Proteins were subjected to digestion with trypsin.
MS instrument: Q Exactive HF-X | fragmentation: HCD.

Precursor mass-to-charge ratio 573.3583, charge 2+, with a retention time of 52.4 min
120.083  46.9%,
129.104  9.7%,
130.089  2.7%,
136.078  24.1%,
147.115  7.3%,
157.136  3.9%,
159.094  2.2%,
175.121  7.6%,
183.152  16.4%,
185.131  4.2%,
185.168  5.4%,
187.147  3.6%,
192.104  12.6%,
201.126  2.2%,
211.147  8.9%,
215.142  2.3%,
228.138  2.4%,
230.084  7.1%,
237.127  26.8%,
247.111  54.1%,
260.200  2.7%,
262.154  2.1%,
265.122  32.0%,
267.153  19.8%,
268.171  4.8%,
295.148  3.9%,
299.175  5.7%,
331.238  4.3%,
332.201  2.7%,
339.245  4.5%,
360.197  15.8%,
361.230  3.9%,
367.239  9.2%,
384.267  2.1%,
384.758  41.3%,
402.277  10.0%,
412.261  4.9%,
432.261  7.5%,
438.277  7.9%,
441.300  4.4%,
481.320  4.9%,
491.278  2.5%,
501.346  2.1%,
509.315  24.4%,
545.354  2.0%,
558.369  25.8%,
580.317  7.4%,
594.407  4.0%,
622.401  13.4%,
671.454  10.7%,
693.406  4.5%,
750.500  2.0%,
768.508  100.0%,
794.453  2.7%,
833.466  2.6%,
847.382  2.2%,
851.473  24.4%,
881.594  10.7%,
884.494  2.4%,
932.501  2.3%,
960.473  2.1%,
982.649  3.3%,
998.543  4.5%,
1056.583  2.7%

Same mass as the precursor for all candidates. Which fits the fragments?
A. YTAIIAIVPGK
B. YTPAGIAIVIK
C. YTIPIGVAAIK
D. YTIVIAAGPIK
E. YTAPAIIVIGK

Candidate C.

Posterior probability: 99%
Fragment assignments: 129.104 = y1-H2O | 130.089 = y1-NH3 | 136.078 = immonium Y | 147.115 = y1 | 157.136 = int. AI-CO | 183.152 = int. IP-CO | 185.131 = int. AI | 187.147 = int. TI-CO | 211.147 = int. IP | 215.142 = int. TI | 228.138 = int. GVA | 237.127 = a2 | 247.111 = b2-H2O | 260.200 = y2 | 265.122 = b2 | 268.171 = int. PIG | 299.175 = int. GVAA | 331.238 = y3 | 360.197 = b3-H2O | 367.239 = int. PIGV | 384.267 = y4-H2O | 384.758 = y8^2+ | 402.277 = y4 | 438.277 = int. PIGVA | 441.300 = y9^2+ | 501.346 = y5 | 509.315 = int. PIGVAA | 558.369 = y6 | 671.454 = y7 | 768.508 = y8 | 881.594 = y9 | 982.649 = y10
Looks chimeric with: FFGTIYIER, charge 2, m/z 573.31; its peaks: 175.121 = y1 | 295.148 = b2 | 580.317 = y4 | 693.406 = y5 | 794.453 = y6 | 851.473 = y7 | 998.543 = y8